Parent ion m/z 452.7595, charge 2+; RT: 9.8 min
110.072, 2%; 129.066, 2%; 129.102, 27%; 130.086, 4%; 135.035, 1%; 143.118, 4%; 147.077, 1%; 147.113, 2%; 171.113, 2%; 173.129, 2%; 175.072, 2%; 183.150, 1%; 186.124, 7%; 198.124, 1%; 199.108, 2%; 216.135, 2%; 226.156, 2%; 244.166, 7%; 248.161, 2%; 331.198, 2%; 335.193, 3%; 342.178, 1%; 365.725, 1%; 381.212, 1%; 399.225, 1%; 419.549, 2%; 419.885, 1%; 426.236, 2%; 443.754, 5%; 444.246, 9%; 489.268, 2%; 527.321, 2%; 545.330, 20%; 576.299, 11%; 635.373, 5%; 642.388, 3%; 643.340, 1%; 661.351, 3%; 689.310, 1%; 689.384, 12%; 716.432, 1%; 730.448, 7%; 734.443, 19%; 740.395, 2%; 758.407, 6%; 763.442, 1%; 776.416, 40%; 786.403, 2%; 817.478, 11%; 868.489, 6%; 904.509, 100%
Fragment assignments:
147.113 y1
244.166 y2
331.198 y3
489.268 y5
576.299 y6
689.384 y7
776.416 y8
216.135 b2
661.351 b7
758.407 b8
129.102 y1-18
130.086 y1-17
226.156 y2-18
198.124 b2-18
199.108 b2-17
399.225 b4-17
643.340 b7-18
740.395 b8-18
443.754 precursor-18^2
444.246 precursor-17^2
904.509 precursor
Putative IDs:
1) KSISGTSPK: confident, 99%
Modifications: none
Error: +2.1 ppm
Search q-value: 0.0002
From protein: Ephrin-A3 (EFNA3, P52797)
Organism: Homo sapiens
Residues whose order the peaks leave open: G5-T6

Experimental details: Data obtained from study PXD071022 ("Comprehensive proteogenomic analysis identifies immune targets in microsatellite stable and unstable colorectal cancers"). The specimen is from Homo sapiens. Sample conditions: material: primary tumor tissue (colon); clinical group: colorectal adenocarcinoma; extract: HLA class I peptides (W6/32 immunoprecipitation). No enzymatic digestion preceded the measurement of these peptides. Instrument: Orbitrap Ascend.